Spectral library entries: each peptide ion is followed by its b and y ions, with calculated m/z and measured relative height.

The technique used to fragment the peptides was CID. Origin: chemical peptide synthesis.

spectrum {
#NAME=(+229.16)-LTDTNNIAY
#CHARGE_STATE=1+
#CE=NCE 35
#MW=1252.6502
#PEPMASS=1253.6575
mz	rel. int.	annotation
444.302	3.0	b2
559.329	32.0	b3
660.377	6.0	b4
774.419	12.0	b5
888.462	67.0	b6
1001.547	100.0	b7
1072.584	90.0	b8
}

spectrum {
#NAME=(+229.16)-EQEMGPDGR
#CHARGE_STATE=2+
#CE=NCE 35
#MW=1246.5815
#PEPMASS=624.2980
mz	rel. int.	annotation
222.614	4.0	y4^2+
232.140	50.0	y2
251.124	3.0	y5^2+
316.645	2.0	y6^2+
347.167	2.0	y3
359.213	13.0	b1
444.220	2.0	y4
445.195	2.0	y8^2+
487.271	7.0	b2
501.242	9.0	y5
632.282	13.0	y6
747.354	19.0	b4
761.325	3.0	y7
804.376	17.0	b5
889.383	9.0	y8
901.429	4.0	b6
1016.456	100.0	b7
1073.477	9.0	b8
}

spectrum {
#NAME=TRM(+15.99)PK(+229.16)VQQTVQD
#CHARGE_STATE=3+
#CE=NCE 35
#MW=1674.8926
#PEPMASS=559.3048
mz	rel. int.	annotation
258.156	1.0	b2
262.103	10.0	y2
361.172	2.0	y3
405.191	6.0	b3
430.255	5.0	b5^2+
462.219	6.0	y4
479.789	21.0	b6^2+
502.244	8.0	b4
543.818	32.0	b7^2+
590.278	2.0	y5
607.847	14.0	b8^2+
636.361	9.0	y9^2+
658.371	11.0	b9^2+
707.906	100.0	b10^2+
709.879	6.0	y10^2+
718.337	8.0	y6
771.935	12.0	b11^2+
787.930	1.0	y11^2+
}

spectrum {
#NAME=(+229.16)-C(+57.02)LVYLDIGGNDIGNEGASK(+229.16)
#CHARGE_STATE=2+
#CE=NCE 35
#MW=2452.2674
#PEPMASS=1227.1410
mz	rel. int.	annotation
376.276	3.0	y1
390.201	10.0	b1
463.308	5.0	y2
503.285	19.0	b2
534.345	2.0	y3
591.366	14.0	y4
602.353	35.0	b3
720.409	5.0	y5
765.417	32.0	b4
834.452	4.0	y6
878.501	22.0	b5
891.473	24.0	y7
993.528	100.0	b6
1004.557	42.0	y8
1106.612	26.0	b7
1119.584	9.0	y9
1163.633	12.0	b8
1233.627	3.0	y10
1290.649	13.0	y11
1334.698	5.0	b10
1347.670	45.0	y12
1449.724	27.0	b11
1460.754	57.0	y13
1562.809	9.0	b12
1575.781	24.0	y14
1619.830	2.0	b13
1688.865	12.0	y15
1733.873	3.0	b14
1851.929	17.0	y16
1862.916	5.0	b15
1919.937	1.0	b16
1950.997	4.0	y17
1990.974	2.0	b17
}

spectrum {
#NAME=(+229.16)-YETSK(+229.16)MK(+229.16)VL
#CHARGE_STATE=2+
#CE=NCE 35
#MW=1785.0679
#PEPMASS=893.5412
mz	rel. int.	annotation
393.234	5.0	b1
522.276	11.0	b2
534.310	1.0	b5^2+
538.867	1.0	y5^2+
582.383	3.0	y6^2+
588.428	11.0	y3
599.831	2.0	b6^2+
623.324	4.0	b3
632.907	14.0	y7^2+
697.428	6.0	y8^2+
710.356	2.0	b4
719.469	8.0	y4
778.460	100.0	b7^2+
827.994	81.0	b8^2+
1067.614	7.0	b5
1076.727	4.0	y5
1163.759	8.0	y6
1198.654	6.0	b6
1264.806	13.0	y7
1393.849	8.0	y8
}

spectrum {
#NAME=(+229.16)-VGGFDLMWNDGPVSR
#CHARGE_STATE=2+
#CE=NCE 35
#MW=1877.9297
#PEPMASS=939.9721
mz	rel. int.	annotation
329.239	5.0	b1
386.260	2.0	b2
443.282	3.0	b3
458.272	1.0	y4
515.294	100.0	y5
590.350	3.0	b4
630.321	2.0	y6
705.377	46.0	b5
744.363	4.0	y7
818.461	11.0	b6
930.443	4.0	y8
949.501	10.0	b7
1061.483	5.0	y9
1135.581	6.0	b8
1174.567	28.0	y10
1249.624	4.0	b9
1289.594	3.0	y11
1364.651	79.0	b10
1421.672	3.0	b11
1436.663	1.0	y12
1493.684	2.0	y13
1550.706	10.0	y14
1617.793	1.0	b13
1704.825	2.0	b14
}

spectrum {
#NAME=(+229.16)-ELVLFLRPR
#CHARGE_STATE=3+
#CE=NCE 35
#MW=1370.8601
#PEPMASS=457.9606
mz	rel. int.	annotation
175.119	10.0	y1
271.182	8.0	y4^2+
272.172	26.0	y2
344.716	13.0	y5^2+
359.213	10.0	b1
401.258	18.0	y6^2+
428.273	8.0	y3
450.793	5.0	y7^2+
472.297	40.0	b2
507.335	27.0	y8^2+
541.357	16.0	y4
550.855	31.0	b7^2+
571.365	100.0	b3
599.381	15.0	b8^2+
684.449	58.0	b4
688.425	14.0	y5
801.509	4.0	y6
831.518	14.0	b5
944.602	3.0	b6
}

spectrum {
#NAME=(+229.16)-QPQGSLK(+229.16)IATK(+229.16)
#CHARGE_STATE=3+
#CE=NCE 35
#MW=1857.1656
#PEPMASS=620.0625
mz	rel. int.	annotation
331.226	1.0	y4^2+
358.229	19.0	b1
376.276	3.0	y1
477.323	5.0	y2
509.855	4.0	y5^2+
548.361	7.0	y3
566.397	2.0	y6^2+
583.340	1.0	b3
599.371	12.0	b7^2+
609.913	1.0	y7^2+
638.424	6.0	y8^2+
655.913	7.0	b8^2+
661.445	6.0	y4
691.432	6.0	b9^2+
702.453	1.0	y9^2+
741.956	7.0	b10^2+
750.979	100.0	y10^2+
840.478	3.0	b6
}

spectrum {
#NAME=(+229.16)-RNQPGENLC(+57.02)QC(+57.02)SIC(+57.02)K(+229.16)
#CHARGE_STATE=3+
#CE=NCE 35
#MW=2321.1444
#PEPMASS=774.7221
mz	rel. int.	annotation
314.690	5.9	b3^2+
376.276	26.5	y1
386.271	5.9	b1
448.730	2.9	y5^2+
456.248	35.3	b6^2+
500.314	5.9	b2
512.759	2.9	y6^2+
513.270	32.3	b7^2+
536.306	100.0	y2
569.812	20.6	b8^2+
592.775	5.9	y7^2+
628.373	38.2	b3
649.390	61.8	y3
706.338	14.7	y9^2+
713.857	44.1	b10^2+
725.426	20.6	b4
736.422	88.2	y4
782.447	5.9	b5
793.872	35.3	b11^2+
799.370	11.8	y11^2+
837.388	55.9	b12^2+
847.897	41.2	y12^2+
893.930	32.3	b13^2+
896.453	50.0	y5
911.490	20.6	b6
968.947	5.9	y14^2+
973.945	20.6	b14^2+
1024.512	26.5	y6
1025.533	20.6	b7
1138.617	14.7	b8
1184.542	20.6	y7
1297.626	8.8	y8
1298.647	5.9	b9
1411.669	8.8	y9
1426.706	2.9	b10
1694.786	2.9	y12
}